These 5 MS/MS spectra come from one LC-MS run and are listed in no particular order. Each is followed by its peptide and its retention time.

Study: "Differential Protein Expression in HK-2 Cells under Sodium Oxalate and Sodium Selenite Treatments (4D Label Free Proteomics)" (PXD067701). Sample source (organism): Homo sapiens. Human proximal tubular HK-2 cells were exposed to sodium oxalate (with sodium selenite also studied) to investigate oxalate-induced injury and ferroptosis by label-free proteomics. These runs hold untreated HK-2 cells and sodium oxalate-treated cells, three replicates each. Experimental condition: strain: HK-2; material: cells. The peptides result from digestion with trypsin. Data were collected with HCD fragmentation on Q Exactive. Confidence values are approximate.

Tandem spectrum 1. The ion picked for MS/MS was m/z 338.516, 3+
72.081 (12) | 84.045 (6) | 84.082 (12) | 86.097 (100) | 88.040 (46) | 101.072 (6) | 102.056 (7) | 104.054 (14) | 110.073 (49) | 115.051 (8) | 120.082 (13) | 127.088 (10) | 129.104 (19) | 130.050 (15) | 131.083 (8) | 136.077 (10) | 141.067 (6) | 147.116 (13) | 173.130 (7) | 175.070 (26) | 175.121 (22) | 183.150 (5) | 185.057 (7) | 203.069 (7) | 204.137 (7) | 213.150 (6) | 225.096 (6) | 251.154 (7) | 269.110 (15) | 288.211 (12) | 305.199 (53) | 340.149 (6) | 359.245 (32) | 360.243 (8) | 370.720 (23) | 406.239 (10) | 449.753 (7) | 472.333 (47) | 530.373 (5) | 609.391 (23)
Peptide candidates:
  DSAMHLALR (near certain)
Matched peaks: imm(L/I) = 86.097; a(1) = 88.040; imm(M) = 104.054; imm(H) = 110.073; y(1) = 175.121; b(2)-H2O = 185.057; b(2) = 203.069; int HL = 251.154; int MH = 269.110; y(5)++ = 305.199; int AMH = 340.149; y(3) = 359.245; y(6)++ = 370.720; y(7)++ = 406.239; y(8)++ = 449.753; y(4) = 472.333; y(5) = 609.391
Retention time: 25.0 min

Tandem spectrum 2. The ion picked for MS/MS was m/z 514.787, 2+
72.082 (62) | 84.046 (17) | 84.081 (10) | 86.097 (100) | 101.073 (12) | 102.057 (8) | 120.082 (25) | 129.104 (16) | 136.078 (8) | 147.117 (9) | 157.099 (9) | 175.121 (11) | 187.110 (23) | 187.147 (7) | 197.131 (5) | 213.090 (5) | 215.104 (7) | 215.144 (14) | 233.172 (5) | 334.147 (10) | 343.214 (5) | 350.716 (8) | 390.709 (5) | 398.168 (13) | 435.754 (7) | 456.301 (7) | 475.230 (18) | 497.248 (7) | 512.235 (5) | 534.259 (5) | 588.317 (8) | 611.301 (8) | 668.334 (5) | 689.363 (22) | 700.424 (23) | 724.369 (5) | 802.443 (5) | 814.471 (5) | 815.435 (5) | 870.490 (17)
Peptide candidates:
  DVNPFLAPR (near certain)
Matched peaks: imm(V) = 72.082; imm(L/I) = 86.097; imm(F) = 120.082; y(1) = 175.121; a(2) = 187.110; b(2) = 215.104; y(3) = 343.214; y(6)++ = 350.716; y(4) = 456.301; y(6) = 700.424; y(7) = 814.471
Retention time: 47.2 min

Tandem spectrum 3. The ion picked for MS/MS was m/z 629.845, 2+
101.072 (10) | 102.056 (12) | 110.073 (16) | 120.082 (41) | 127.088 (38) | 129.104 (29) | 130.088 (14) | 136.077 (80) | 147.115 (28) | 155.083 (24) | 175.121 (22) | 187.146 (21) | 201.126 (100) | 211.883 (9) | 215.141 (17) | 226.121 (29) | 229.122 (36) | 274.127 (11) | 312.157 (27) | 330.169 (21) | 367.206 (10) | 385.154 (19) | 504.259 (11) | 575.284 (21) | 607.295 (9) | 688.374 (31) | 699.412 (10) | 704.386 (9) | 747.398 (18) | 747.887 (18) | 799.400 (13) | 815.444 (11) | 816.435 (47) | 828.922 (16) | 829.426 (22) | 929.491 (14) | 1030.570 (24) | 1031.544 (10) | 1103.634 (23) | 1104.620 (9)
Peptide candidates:
  DITLQLAEAER (near certain)
Matched peaks: imm(Q) = 101.072; imm(E) = 102.056; y(1) = 175.121; a(2) = 201.126; b(2) = 229.122; b(3)-H2O = 312.157; b(3) = 330.169; y(5) = 575.284; y(6) = 688.374; y(7)-NH3 = 799.400; y(7) = 816.435; y(9) = 1030.570
Retention time: 54.1 min

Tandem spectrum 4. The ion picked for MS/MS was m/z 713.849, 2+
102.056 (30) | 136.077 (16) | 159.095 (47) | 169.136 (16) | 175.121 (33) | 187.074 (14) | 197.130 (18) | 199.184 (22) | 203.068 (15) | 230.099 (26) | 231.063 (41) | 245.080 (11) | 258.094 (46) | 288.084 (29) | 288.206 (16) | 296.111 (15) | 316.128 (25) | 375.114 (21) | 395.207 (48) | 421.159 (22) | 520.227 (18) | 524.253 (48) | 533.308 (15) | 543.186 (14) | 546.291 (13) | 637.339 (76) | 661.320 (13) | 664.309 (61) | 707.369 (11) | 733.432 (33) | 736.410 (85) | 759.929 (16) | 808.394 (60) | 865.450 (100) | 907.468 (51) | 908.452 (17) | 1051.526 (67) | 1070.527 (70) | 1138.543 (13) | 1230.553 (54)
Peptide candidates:
  VPC[Carbamidomethyl]YVFDEELR (near certain)
Matched peaks: imm(E) = 102.056; imm(Y) = 136.077; a(2) = 169.136; y(1) = 175.121; b(2) = 197.130; y(2) = 288.206; int PC[Carbamidomethyl]Y = 421.159; b(4) = 520.227; y(4) = 546.291; y(5) = 661.320; y(10)++ = 664.309; y(6) = 808.394; y(7) = 907.468; y(8) = 1070.527; y(9) = 1230.553
Retention time: 58.1 min

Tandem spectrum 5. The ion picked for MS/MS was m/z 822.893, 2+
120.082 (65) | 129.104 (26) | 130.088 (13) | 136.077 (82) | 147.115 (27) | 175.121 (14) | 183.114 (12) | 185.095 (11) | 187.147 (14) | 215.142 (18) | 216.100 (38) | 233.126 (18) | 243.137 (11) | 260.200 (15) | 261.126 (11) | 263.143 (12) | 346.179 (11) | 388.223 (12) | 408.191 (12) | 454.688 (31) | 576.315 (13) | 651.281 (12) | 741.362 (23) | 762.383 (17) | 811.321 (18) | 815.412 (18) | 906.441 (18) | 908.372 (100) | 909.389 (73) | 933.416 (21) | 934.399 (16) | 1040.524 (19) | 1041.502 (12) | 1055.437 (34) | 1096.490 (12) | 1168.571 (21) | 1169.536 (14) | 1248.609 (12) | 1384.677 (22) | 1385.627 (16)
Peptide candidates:
  YPSEQMFWNAMLK (near certain)
Matched peaks: imm(F) = 120.082; y(1)-H2O = 129.104; y(1)-NH3 = 130.088; imm(Y) = 136.077; y(1) = 147.115; a(2) = 233.126; y(2) = 260.200; b(2) = 261.126; y(5) = 576.315; y(12)++ = 741.362; y(6) = 762.383; y(8) = 1040.524; y(9) = 1168.571; y(11) = 1384.677
Retention time: 105.6 min